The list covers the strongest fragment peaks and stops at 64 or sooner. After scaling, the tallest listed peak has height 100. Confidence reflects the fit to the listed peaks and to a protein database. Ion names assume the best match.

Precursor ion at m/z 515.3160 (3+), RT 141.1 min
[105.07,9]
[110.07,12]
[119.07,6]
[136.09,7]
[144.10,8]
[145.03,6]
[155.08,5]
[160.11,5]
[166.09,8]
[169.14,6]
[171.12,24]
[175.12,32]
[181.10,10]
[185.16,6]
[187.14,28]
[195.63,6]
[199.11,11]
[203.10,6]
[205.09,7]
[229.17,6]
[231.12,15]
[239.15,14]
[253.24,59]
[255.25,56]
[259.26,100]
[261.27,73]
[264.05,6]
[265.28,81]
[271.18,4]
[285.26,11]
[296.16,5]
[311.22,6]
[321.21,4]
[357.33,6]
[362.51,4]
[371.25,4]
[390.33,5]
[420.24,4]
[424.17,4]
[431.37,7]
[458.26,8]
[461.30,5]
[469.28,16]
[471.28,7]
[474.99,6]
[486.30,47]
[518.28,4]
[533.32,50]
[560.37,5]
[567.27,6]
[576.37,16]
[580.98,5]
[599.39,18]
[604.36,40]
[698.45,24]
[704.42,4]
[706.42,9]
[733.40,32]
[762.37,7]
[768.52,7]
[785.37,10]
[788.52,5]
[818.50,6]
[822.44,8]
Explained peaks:
- 175.12: y1
- 486.30: y4
- 599.39: y5
- 698.45: y6
- 533.32: b2
- 604.36: b3
- 733.40: b4
- 271.18: y2-NH3
- 469.28: y4-NH3
- 576.37: a3
Putative peptide: [TMTpro]-IDAELVLPTIR - very high, 99%
Modified residues: a TMTpro tag on the N-terminus
Chemical formula: C64[13C]7H123N15[15N]2O20
Theoretical neutral mass: 1542.9306 Da
Share of listed intensity explained: 27%
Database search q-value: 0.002
Precursor neutral mass: 1542.926 Da

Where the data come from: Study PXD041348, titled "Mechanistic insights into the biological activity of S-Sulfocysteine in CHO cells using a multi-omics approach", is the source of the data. Organism of origin: Cricetulus griseus. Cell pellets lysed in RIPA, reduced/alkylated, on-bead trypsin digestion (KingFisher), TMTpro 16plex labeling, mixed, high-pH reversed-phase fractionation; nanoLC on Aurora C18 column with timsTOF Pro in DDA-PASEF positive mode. The protease here was trypsin. Acquired on timsTOF Pro.